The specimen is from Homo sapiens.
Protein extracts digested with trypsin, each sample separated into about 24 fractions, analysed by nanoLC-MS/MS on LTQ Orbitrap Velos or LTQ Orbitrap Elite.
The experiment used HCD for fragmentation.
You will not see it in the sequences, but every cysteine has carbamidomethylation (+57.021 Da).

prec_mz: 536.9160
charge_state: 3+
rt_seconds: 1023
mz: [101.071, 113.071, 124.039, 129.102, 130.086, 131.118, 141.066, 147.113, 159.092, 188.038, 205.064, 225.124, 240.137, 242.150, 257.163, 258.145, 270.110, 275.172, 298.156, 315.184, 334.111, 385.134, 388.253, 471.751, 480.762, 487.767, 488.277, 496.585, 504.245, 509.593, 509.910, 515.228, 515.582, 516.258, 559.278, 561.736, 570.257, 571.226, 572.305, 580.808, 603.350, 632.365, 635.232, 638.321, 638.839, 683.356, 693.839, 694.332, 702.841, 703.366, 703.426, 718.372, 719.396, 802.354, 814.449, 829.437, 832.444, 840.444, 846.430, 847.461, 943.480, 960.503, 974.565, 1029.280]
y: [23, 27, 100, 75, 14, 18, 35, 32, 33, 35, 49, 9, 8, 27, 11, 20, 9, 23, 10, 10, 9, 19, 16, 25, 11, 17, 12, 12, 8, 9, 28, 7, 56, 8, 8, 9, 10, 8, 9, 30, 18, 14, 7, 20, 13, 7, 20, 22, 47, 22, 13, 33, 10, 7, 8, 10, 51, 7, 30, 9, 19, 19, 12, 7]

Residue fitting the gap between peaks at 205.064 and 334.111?
The gap amounts to 129.047; the matching residue is glutamate (E) at residue mass 129.043.

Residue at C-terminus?
Residue: lysine (K).

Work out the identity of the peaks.
147.113 (y_1 +K); 275.172 (y_2 +Q); 388.253 (y_3 +L); 603.350 (y_5 +SQ); 718.372 (y_6 +D); 846.430 (y_7 +Q); 487.767 (y_8++ +K); 580.808 (y_9++ +W); 638.321 (y_10++ +D); 702.841 (y_11++ +E); 205.064 (b_2 +GM[Oxidation]); 334.111 (b_3 +E); 129.102 (y_1-H2O); 130.086 (y_1-NH3); 257.163 (y_2-H2O); 258.145 (y_2-NH3); 693.839 (y_11-H2O++); 694.332 (y_11-NH3++); 141.066 (b_2-CH4SO); 270.110 (b_3-CH4SO); 385.134 (b_4-CH4SO); 515.582 (precursor-CH4SO+++); 101.071 (imm(Q)); 159.092 (imm(W))

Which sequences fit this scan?
GM[Oxidation]EDWKQDSQLQK (confident, 99%)

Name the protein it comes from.
Zinc-alpha-2-glycoprotein (AZGP1, P25311), residues 79 to 91.

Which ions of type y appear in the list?
y1, y2, y3, y5, y6, y7, y8, y9, y10 and y11.

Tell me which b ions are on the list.
b2 and b3.